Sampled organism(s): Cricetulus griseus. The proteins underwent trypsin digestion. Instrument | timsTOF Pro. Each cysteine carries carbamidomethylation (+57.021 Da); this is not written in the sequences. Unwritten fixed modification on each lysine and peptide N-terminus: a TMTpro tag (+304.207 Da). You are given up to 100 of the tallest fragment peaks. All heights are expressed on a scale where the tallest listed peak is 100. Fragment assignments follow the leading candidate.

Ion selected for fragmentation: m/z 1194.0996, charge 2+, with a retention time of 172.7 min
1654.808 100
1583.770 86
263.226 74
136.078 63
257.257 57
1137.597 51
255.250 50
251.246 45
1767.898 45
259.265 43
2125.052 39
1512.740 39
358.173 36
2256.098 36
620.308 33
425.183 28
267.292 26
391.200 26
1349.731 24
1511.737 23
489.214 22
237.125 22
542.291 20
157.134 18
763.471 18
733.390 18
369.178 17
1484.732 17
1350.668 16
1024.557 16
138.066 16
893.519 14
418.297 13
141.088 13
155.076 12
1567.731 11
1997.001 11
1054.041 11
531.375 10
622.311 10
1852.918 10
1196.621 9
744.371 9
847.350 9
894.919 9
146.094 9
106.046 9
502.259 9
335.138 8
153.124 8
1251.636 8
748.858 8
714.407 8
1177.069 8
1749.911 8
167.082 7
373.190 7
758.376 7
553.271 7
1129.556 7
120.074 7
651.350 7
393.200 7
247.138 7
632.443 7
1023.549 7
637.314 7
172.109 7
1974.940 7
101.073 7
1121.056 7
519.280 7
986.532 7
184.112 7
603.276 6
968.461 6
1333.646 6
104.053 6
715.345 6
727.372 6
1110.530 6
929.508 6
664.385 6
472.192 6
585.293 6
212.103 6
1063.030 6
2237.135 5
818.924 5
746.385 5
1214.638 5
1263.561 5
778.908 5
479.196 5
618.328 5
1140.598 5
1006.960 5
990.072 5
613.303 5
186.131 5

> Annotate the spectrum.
{"immonium M": 104.053, "immonium Y": 136.078, "TQQ internal": 358.173, "y3-H2O": 373.190, "y3": 391.200, "b1": 418.297, "TQQM internal": 489.214, "b2": 531.375, "y5-NH3": 603.276, "y5": 620.308, "y6": 733.390, "b4": 763.471, "b6": 1023.549, "b7": 1137.597, "a10": 1484.732, "b10": 1512.740, "b11": 1583.770, "b12": 1654.808, "b13": 1767.898, "b15": 1997.001, "b16": 2125.052, "b17": 2256.098}

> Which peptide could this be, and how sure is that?
LLTMEMNPDYAAITQQML - 99%

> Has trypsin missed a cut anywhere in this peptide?
No, none.

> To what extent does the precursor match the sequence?
A theoretical m/z of 1194.1026 puts the error at -2.5 ppm.

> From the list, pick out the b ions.
b1, b2, b4, b6, b7, b10, b11, b12, b13, b15, b16 and b17.